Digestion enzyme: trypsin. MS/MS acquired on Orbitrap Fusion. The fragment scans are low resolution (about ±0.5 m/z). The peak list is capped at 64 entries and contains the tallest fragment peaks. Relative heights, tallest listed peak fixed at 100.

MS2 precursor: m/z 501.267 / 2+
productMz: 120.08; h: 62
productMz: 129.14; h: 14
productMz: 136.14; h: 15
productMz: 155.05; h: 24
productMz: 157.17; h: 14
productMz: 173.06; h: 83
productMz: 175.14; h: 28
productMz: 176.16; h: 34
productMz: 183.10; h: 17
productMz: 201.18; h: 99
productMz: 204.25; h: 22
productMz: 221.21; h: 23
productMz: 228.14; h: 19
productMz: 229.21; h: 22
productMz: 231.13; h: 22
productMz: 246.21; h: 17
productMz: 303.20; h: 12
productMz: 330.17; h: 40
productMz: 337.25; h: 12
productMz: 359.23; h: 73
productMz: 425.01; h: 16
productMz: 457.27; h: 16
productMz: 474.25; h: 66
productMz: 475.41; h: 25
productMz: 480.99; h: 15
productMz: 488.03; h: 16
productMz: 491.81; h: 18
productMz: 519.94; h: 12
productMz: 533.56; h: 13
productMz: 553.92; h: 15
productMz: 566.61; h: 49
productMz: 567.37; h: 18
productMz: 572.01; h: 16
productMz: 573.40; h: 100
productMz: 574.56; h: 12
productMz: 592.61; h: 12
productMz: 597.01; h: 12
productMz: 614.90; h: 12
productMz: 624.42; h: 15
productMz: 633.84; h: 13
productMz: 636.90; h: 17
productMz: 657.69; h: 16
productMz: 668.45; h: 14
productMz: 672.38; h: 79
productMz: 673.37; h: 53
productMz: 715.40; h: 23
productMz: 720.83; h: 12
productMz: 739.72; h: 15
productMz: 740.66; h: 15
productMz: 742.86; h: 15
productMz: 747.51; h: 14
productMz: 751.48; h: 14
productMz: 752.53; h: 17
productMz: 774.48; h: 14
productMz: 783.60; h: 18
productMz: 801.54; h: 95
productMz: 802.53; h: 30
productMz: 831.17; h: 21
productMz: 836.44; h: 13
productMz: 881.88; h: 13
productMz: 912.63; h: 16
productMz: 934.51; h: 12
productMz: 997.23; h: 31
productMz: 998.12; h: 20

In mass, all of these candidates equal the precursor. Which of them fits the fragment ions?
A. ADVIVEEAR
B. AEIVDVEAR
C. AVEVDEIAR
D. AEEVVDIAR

Answer: D

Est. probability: 0.99
Ion assignments: [(157.17, "y1-H2O"), (173.06, "a2"), (175.14, "y1"), (183.10, "b2-H2O"), (201.18, "b2"), (228.14, "y2-H2O"), (229.21, "y2-NH3"), (246.21, "y2"), (330.17, "b3"), (359.23, "y3"), (474.25, "y4"), (475.41, "y4 isotope"), (573.40, "y5"), (574.56, "y5 isotope"), (672.38, "y6"), (801.54, "y7"), (802.53, "y7 isotope")]